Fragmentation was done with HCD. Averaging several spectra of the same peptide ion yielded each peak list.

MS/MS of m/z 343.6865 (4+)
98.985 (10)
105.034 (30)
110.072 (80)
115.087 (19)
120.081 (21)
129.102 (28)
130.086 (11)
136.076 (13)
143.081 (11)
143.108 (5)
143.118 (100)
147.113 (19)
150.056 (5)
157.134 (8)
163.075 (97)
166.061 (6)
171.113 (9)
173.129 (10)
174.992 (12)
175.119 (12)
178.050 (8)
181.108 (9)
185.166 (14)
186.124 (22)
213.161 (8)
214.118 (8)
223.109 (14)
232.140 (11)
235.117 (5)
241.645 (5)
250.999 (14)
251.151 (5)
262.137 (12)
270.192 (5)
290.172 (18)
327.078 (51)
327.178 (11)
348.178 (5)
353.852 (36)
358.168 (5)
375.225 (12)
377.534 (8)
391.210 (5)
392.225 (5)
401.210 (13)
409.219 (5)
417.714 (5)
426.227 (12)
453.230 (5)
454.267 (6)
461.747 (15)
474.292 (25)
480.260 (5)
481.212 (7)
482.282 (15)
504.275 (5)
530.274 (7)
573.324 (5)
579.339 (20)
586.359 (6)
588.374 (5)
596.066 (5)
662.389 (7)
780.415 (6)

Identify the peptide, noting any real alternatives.
* GIAAHAANSPHLGR: confident

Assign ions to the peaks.
imm H (110.072), a2+ (143.118), b2+ (171.113), y1+ (175.119), y2+ (232.140), y4++ (241.645), y5++ (290.172), y10+++ (353.852), y11+++ (377.534), y12+++ (401.210), y8-NH3++ (417.714), y8++ (426.227), y9-NH3++ (453.230), y9++ (461.747), y4+ (482.282), y10++ (530.274), y5+ (579.339), y7+ (780.415)

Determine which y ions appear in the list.
y1, y2, y4, y5, y7, y8, y9, y10, y11 and y12.